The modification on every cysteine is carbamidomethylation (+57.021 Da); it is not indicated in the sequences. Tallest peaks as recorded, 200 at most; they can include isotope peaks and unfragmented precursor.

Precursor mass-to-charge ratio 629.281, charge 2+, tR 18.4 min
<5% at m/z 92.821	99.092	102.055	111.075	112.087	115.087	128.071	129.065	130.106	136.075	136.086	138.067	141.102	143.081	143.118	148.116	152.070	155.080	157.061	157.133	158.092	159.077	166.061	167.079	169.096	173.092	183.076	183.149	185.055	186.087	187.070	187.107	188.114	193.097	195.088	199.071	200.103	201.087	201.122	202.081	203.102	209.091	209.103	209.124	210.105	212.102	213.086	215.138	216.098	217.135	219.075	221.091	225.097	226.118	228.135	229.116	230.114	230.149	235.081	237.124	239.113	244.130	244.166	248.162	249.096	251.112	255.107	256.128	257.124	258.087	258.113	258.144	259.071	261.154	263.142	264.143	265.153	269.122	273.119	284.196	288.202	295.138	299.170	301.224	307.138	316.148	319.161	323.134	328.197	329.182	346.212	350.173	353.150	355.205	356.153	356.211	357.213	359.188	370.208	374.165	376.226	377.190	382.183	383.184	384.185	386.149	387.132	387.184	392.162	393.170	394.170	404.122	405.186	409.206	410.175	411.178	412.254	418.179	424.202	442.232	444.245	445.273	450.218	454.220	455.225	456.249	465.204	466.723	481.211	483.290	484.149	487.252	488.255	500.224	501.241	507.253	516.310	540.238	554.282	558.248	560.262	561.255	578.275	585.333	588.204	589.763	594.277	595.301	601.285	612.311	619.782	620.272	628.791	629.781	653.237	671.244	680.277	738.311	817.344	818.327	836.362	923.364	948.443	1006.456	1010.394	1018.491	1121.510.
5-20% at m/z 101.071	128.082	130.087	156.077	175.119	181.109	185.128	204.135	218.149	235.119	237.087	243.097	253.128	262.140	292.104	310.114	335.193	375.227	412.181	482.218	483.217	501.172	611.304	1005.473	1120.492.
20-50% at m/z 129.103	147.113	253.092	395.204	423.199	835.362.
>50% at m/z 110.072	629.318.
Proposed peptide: HDGIPCQDSTK
Match confidence: confident, 99%
Formula: C50H80N16O20S
Monoisotopic mass: 1256.5456 Da
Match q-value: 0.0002
Protein: Disintegrin and metalloproteinase domain-containing protein 10 homolog (sup-17, G5EFD9)
Protein positions: 614-624
Organism: Caenorhabditis elegans
Observed mass: 1256.547 Da
Fragment matches: 101.071 [immonium Q]; 110.072 [immonium H]; 111.075 [immonium H 13C]; 129.103 [y1-H2O]; 130.087 [y1-NH3]; 130.106 [y1-H2O 13C]; 147.113 [y1]; 148.116 [y1 13C]; 225.097 [a2]; 230.149 [y2-H2O]; 235.081 [b2-H2O]; 248.162 [y2]; 253.092 [b2]; 292.104 [b3-H2O]; 310.114 [b3]; 335.193 [y3]; 386.149 [PCQ internal]; 395.204 [a4]; 404.122 [CQD internal]; 405.186 [b4-H2O]; 418.179 [y7 2+]; 423.199 [b4]; 424.202 [b4 13C]; 450.218 [y4]; 560.262 [y5-H2O]; 561.255 [y5-NH3]; 578.275 [y5]; 588.204 [PCQDS internal]; 620.272 [parent-H2O 2+]; 680.277 [b6]; 738.311 [y6]; 817.344 [y7-H2O]; 818.327 [y7-NH3]; 835.362 [y7]; 836.362 [y7 13C]; 923.364 [b8]; 948.443 [y8]; 1005.473 [y9]; 1010.394 [b9]; 1120.492 [y10]

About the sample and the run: The study covers Caenorhabditis elegans and Homo sapiens. Enzyme used for proteolysis: trypsin. Spectra from Q Exactive HF, fragmentation method HCD.